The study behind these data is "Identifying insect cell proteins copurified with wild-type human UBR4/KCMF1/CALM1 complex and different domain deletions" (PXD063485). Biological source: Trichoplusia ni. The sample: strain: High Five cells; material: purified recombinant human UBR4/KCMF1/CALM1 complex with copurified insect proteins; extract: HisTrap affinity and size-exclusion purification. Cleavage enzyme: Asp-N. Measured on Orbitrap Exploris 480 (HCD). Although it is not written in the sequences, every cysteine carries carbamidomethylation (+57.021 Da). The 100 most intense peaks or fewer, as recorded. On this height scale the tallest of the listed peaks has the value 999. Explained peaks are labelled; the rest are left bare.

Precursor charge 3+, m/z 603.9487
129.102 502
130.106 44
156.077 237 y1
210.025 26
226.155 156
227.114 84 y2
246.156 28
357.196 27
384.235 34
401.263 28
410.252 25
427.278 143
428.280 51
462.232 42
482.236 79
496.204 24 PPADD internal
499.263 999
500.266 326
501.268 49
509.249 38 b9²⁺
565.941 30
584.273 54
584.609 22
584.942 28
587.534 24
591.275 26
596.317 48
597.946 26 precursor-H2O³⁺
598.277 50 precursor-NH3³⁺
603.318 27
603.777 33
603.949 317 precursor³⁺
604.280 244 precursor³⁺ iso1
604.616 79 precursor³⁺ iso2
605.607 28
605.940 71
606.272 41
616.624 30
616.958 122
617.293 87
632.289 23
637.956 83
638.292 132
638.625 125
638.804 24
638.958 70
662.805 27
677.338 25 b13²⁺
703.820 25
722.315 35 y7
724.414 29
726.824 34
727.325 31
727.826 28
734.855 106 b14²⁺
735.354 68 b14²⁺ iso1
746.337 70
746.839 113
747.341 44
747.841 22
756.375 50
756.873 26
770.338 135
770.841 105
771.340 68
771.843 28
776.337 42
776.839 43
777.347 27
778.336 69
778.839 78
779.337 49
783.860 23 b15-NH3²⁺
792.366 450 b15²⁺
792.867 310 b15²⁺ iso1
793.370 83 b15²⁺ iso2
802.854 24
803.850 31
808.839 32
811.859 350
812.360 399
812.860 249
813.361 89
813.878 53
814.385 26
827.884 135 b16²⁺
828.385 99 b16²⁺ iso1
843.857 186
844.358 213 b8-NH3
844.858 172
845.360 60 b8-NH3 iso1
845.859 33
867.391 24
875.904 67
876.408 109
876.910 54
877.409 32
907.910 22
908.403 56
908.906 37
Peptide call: DCLRASASRAPPADDAH
Conf.: very likely
Calculated monoisotopic mass: 1808.8224 Da; Explained intensity: 28%; Bond coverage: 6 of 16; Protein match: eIF-4F 25 kDa subunit (LOC113493432, A0A7E5VG01); Residues whose order the peaks leave open: D1-R9, P11-A13